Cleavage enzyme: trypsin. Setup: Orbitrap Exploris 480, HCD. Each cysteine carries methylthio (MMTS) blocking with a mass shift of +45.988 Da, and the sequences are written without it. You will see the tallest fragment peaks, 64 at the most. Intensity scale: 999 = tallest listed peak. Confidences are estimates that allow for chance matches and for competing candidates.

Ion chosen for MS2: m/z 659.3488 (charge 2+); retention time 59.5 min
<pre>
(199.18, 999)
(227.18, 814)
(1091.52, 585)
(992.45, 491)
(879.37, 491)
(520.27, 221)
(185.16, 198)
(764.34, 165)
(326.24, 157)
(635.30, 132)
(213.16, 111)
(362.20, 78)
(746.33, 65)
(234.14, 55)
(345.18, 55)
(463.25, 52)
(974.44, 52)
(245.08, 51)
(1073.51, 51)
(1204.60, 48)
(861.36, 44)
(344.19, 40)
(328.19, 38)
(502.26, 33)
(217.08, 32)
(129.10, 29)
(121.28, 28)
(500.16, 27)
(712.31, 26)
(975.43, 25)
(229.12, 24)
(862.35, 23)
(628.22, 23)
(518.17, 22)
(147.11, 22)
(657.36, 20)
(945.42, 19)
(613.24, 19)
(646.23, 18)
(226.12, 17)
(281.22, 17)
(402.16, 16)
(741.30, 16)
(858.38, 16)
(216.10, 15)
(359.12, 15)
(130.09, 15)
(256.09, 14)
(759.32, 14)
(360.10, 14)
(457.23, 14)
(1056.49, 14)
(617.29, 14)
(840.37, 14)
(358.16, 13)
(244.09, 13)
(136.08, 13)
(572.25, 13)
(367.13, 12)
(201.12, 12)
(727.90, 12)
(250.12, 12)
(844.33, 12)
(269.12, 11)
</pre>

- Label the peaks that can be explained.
  147.11 = y(1)+ +K; 234.14 = y(2)+ +S; 362.20 = y(3)+ +Q; 463.25 = y(4)+ +T; 520.27 = y(5)+ +G; 635.30 = y(6)+ +D; 764.34 = y(7)+ +E; 879.37 = y(8)+ +D; 992.45 = y(9)+ +L; 1091.52 = y(10)+ +V; 1204.60 = y(11)+ +I; 227.18 = b(2)+ +II; 326.24 = b(3)+ +V; 129.10 = y(1)-H2O+; 130.09 = y(1)-NH3+; 344.19 = y(3)-H2O+; 345.18 = y(3)-NH3+; 502.26 = y(5)-H2O+; 617.29 = y(6)-H2O+; 746.33 = y(7)-H2O+; 861.36 = y(8)-H2O+; 862.35 = y(8)-NH3+; 974.44 = y(9)-H2O+; 975.43 = y(9)-NH3+; 1073.51 = y(10)-H2O+; 199.18 = a(2)+; 185.16 = internal IV-CO; 201.12 = internal LD-CO; 213.16 = internal IV; 216.10 = internal QS; 217.08 = internal DE-CO; 229.12 = internal LD; 245.08 = internal DE; 328.19 = internal VLD; 358.16 = internal LDE; 360.10 = internal DED; 402.16 = internal DGTQ; 457.23 = internal VLDE

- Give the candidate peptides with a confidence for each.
  * IIVLDEDGTQSK [99%]

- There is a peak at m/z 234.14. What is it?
  m/z 234.14 is y(2)+: the last 2 residues (SK), charge 1+.